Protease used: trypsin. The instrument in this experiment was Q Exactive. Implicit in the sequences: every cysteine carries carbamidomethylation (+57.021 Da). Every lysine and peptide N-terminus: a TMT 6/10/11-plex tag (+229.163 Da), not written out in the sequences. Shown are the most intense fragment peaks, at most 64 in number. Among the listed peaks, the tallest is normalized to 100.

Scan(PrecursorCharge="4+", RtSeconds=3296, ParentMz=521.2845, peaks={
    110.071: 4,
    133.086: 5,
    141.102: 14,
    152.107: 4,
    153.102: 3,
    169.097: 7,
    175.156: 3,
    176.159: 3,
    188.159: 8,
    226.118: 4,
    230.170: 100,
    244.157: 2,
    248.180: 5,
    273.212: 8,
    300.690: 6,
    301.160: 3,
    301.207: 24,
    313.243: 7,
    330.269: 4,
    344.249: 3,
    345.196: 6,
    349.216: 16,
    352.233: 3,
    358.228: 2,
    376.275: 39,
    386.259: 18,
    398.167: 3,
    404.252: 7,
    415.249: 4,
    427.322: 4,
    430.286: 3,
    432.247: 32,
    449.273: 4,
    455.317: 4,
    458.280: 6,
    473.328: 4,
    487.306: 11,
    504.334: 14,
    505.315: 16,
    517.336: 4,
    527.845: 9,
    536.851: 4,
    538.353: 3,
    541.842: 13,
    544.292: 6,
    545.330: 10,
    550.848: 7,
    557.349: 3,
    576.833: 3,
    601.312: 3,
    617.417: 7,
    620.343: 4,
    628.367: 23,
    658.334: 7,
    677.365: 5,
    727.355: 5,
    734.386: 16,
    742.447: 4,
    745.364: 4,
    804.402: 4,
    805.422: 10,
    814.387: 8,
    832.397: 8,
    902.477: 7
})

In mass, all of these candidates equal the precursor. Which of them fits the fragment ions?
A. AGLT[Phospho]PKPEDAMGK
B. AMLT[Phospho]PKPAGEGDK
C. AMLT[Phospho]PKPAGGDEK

C, which is AMLT[Phospho]PKPAGGDEK. Count the b and y ions that match: 3 for A, 8 for B and 10 for C.

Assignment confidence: probable, 90%
Assignments: 230.170 [cleaved tag] | 376.275 [y1] | 432.247 [b2] | 301.207 [b1] | 628.367 [b4-H3PO4] | 505.315 [y2] | 734.386 [y5] | 541.842 [b6-H3PO4++] | 487.306 [y2-H2O] | 805.422 [y6] | 545.330 [b3] | 273.212 [a1] | 404.252 [a2] | 902.477 [y7] | 677.365 [y4] | 517.336 [a3] | 226.118 [PAG internal] | 620.343 [y3] | 398.167 [PAGGD internal] | 244.157 [y2-H2O++]